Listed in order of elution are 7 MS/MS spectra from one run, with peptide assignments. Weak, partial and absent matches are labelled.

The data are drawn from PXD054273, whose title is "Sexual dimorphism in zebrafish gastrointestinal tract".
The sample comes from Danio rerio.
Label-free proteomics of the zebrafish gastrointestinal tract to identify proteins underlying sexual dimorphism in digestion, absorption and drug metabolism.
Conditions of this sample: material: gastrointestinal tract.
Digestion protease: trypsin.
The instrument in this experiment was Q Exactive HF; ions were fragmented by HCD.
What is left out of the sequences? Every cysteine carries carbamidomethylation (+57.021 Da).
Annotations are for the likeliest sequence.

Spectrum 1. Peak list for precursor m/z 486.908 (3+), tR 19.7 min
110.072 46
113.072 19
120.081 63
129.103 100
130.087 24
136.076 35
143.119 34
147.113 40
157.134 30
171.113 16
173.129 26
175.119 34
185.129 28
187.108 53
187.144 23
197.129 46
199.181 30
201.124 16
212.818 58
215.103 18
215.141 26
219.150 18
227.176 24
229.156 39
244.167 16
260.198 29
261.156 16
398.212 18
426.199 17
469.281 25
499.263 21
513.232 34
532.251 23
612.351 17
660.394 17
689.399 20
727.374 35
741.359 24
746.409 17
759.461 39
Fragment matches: no ion series assigned
Leading candidate: unidentified

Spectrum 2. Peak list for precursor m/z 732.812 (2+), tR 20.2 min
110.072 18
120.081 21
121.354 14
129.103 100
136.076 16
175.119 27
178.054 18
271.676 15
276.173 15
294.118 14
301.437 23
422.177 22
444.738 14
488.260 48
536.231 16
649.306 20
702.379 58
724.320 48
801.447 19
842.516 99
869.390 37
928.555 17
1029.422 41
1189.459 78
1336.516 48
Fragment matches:
175.12	y_1
869.39	y_7
1029.42	y_8
1189.46	y_9
1336.52	y_10
276.17	b_2
120.08	imm F
136.08	imm Y
Leading candidate: KFCCCSYNIGR, fairly high
Mods: only the fixed ones | Matched intensity: 33% | Backbone bonds with an ion: 5 of 10 | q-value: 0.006 | Stretches of unproven order: C5-G10

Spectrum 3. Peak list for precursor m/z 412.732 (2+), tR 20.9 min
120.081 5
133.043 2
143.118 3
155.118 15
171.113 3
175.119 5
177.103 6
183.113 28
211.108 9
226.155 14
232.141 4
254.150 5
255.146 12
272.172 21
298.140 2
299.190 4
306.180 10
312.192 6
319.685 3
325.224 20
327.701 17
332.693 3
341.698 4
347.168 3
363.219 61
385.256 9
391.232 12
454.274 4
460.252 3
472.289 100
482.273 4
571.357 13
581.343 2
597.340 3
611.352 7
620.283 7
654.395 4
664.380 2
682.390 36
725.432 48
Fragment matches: no ion series assigned
Leading candidate: no peptide assigned

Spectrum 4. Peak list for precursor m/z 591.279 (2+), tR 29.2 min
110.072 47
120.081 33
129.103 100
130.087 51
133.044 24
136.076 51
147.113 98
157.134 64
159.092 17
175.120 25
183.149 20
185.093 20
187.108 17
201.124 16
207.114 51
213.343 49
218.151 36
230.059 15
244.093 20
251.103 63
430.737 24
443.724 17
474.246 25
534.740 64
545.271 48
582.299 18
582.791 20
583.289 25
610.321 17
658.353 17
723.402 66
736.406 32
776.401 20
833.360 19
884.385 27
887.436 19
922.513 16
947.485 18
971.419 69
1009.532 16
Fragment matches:
147.11	y_1
583.29	y_4
884.39	y_7
971.42	y_8
534.74	y_9++
129.10	y_1-H2O
130.09	y_1-NH3
183.15	a_2
133.04	imm C(cam)
136.08	imm Y
Leading candidate: LPSGEDYCLK, fairly high
Mods: only the fixed ones | Matched intensity: 38% | Backbone bonds with an ion: 5 of 9 | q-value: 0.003 | Stretches of unproven order: G4-D6, Y7-L9

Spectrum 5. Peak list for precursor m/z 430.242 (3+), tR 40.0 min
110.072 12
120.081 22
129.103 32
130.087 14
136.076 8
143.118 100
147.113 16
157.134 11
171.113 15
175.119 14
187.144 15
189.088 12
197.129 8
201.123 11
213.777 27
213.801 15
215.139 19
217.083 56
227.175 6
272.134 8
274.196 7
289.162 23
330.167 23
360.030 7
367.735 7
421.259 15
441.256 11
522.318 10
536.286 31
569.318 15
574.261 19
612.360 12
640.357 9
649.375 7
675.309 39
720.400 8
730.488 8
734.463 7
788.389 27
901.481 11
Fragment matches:
175.12	y_1
421.26	y_3
536.29	y_4
649.38	y_5
720.40	y_6
441.26	b_4
569.32	b_5
640.36	b_6
612.36	a_6
120.08	imm F
Leading candidate: RNLGQAIDFVR, fairly high
Mods: none | Matched intensity: 20% | Backbone bonds with an ion: 6 of 10 | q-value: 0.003 | Stretches of unproven order: R1-G4, F9-V10

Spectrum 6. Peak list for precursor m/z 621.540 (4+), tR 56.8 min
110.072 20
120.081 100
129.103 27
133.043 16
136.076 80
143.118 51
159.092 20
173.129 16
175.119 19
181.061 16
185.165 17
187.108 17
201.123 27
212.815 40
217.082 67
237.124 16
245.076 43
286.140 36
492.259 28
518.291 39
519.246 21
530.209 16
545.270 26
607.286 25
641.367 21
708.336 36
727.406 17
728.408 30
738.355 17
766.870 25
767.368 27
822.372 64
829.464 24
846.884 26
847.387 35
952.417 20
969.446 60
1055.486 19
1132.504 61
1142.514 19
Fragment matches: no ion series assigned
Leading candidate: none found

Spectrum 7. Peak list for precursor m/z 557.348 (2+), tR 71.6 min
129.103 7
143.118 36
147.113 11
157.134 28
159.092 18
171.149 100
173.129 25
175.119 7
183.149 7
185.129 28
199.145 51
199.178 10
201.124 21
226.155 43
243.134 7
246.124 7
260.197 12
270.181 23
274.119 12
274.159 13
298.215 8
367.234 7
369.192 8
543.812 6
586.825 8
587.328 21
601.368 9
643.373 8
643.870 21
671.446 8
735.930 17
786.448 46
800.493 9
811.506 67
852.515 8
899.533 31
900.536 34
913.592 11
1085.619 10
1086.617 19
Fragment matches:
147.11	y_1
800.49	y_8
201.12	b_2
129.10	y_1-H2O
367.23	b_4-H2O
173.13	a_2
Leading candidate: LSLAVDALLAK, low or SIIARLRER, very low
Different peptides fit this precursor.